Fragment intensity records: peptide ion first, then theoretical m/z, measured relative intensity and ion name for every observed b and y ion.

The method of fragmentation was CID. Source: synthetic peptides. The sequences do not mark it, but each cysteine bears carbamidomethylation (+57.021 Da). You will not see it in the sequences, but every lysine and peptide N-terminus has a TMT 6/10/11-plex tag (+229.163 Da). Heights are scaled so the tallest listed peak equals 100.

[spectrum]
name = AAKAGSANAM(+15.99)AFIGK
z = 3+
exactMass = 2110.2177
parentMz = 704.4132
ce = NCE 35
ProductMz abundance annotation
433.297   89        y2
472.800   11        b6++
508.319   11        b7++
546.381   67        y3
565.340   56        b8++
600.859   89        b9++
674.376   78        b10++
693.450   44        y4
709.895   22        b11++
764.487   33        y5
783.429   100       b12++
839.971   56        b13++
911.522   11        y6

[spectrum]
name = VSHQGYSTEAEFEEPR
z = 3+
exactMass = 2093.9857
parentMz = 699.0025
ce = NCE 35
ProductMz abundance annotation
272.172   38        y2
277.168   3         b3++
329.239   4         b1
339.166   1         y5++
341.198   25        b4++
369.708   53        b5++
401.214   17        y3
416.271   8         b2
451.240   65        b6++
494.756   23        b7++
503.727   4         y8++
530.257   24        y4
545.280   11        b8++
553.330   51        b3
554.251   13        y9++
597.767   5         y10++
609.801   87        b9++
645.320   85        b10++
677.325   100       y5
679.299   17        y11++
681.388   49        b4
709.841   52        b11++
738.410   6         b5
771.839   11        y13++
783.375   19        b12++
806.368   38        y6
840.368   3         y14++
847.897   46        b13++
877.405   69        y7
883.884   4         y15++
901.473   12        b6
912.418   74        b14++
960.944   15        b15++
988.505   7         b7
1006.448  29        y8
1089.553  4         b8
1107.495  21        y9
1194.527  30        y10
1218.595  2         b9
1289.632  2         b10
1357.591  4         y11
1414.612  9         y12

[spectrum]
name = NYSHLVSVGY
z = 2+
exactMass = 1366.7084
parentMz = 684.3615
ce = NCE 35
ProductMz abundance annotation
239.103   6         y2
338.171   2         y3
422.729   41        b5++
425.203   9         y4
472.264   66        b6++
507.276   74        b2
515.780   38        b7++
524.271   6         y5
565.314   12        b8++
594.308   100       b3
637.356   2         y6
731.367   12        b4
844.451   17        b5
943.520   43        b6
1030.552  4         b7

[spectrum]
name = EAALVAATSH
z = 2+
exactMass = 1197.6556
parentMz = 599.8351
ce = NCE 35
ProductMz abundance annotation
243.109   33        y2
344.156   17        y3
359.213   8         b1
385.214   17        y8++
415.194   25        y4
430.250   17        b2
486.231   83        y5
501.287   33        b3
585.299   67        y6
614.371   50        b4
698.383   8         y7
713.440   100       b5
769.420   67        y8
784.477   83        b6
855.514   83        b7
956.561   67        b8
1043.593  33        b9

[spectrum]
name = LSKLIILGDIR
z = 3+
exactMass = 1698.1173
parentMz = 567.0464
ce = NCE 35
ProductMz abundance annotation
175.119   1         y1
288.203   24        y2
450.818   2         b4++
507.360   9         b5++
620.444   2         b7++
706.468   100       b9++

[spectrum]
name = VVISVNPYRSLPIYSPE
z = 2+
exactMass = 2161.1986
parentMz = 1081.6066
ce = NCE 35
ProductMz abundance annotation
329.239   4         b1
428.307   8         b2
495.209   1         y4
608.293   2         y5
628.423   1         b4
629.379   3         b9++
661.343   1         y11++
672.896   8         b10++
705.345   23        y6
718.364   1         y12++
727.492   2         b5
729.438   40        b11++
767.899   2         y13++
777.964   24        b12++
811.415   9         y14++
818.429   13        y7
834.506   27        b13++
841.534   3         b6
905.461   4         y8
916.038   81        b14++
917.491   15        y16++
938.587   4         b7
959.554   84        b15++
1008.080  61        b16++
1061.563  13        y9
1101.651  3         b8
1224.626  1         y10
1257.752  3         b9
1321.679  3         y11
1344.784  13        b10
1435.722  10        y12
1457.868  100       b11
1534.790  3         y13
1554.921  1         b12
1621.822  1         y14
1668.005  8         b13
1734.906  7         y15
1831.068  6         b14
1833.974  6         y16
1918.100  10        b15

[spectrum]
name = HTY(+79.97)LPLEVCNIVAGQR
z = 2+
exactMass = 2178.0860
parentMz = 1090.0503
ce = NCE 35
ProductMz abundance annotation
360.199   4         y3
367.229   8         b1
431.236   8         y4
459.235   1         y8++
468.277   8         b2
530.305   13        y5
573.290   3         y10++
629.832   2         y11++
631.823   12        b8++
643.389   7         y6
678.359   1         y12++
711.306   12        b3
711.838   5         b9++
757.432   12        y7
768.860   6         b10++
824.391   52        b4
825.402   20        b11++
856.416   5         y14++
906.939   3         y15++
910.454   5         b13++
917.462   28        y8
921.443   5         b5
938.965   4         b14++
1002.994  14        b15++
1016.531  38        y9
1034.527  29        b6
1145.573  27        y10
1163.570  21        b7
1258.657  3         y11
1262.638  10        b8
1355.710  100       y12
1422.669  7         b9
1468.794  20        y13
1536.712  5         b10
1649.796  7         b11
1711.824  8         y14
1748.864  7         b12
1812.871  12        y15
1819.901  6         b13

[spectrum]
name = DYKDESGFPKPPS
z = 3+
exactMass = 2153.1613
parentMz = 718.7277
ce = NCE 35
ProductMz abundance annotation
300.155   19        y3
345.197   8         b1
377.737   2         y5++
433.263   3         b3++
479.782   1         y7++
490.776   100       b4++
508.260   2         b2
555.298   31        b5++
587.819   1         y9++
598.814   17        b6++
627.324   32        b7++
645.332   3         y10++
657.413   7         y4
700.859   93        b8++
749.385   2         b9++
754.466   38        y5
823.961   5         y11++
901.534   5         y6
905.493   22        y12++
928.014   53        b10++
958.556   7         y7
980.545   4         b4
1045.588  10        y8
1109.588  2         b5
1174.631  14        y9
1253.641  2         b7
1400.710  8         b8

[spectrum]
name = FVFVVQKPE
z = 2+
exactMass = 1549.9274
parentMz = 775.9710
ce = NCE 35
ProductMz abundance annotation
377.239   12        b1
476.307   13        b2
602.371   6         y3
623.375   15        b3
653.918   100       b7++
702.444   2         b8++
722.444   17        b4
730.430   8         y4
821.512   12        b5
829.498   14        y5
928.567   9         y6
949.571   9         b6
1075.635  16        y7
1174.703  8         y8
1306.829  1         b7

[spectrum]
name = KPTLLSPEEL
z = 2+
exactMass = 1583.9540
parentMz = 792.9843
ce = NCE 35
ProductMz abundance annotation
487.240   15        y4
506.352   14        b5++
549.868   26        b6++
574.272   5         y5
587.428   21        b1
662.916   28        b8++
727.437   100       b9++
785.529   4         b3
898.613   7         b4
998.540   9         y9
1011.697  16        b5
1098.729  32        b6
1324.824  1         b8

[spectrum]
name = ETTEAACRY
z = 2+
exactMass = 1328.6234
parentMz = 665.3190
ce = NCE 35
ProductMz abundance annotation
338.182   6         y2
359.213   44        b1
385.169   1         y6++
460.260   22        b2
486.216   2         y8++
498.213   10        y3
561.308   50        b3
569.250   12        y4
574.782   100       b8++
640.287   93        y5
690.351   94        b4
761.388   65        b5
769.330   13        y6
832.425   83        b6
870.377   24        y7
971.425   65        y8
992.456   29        b7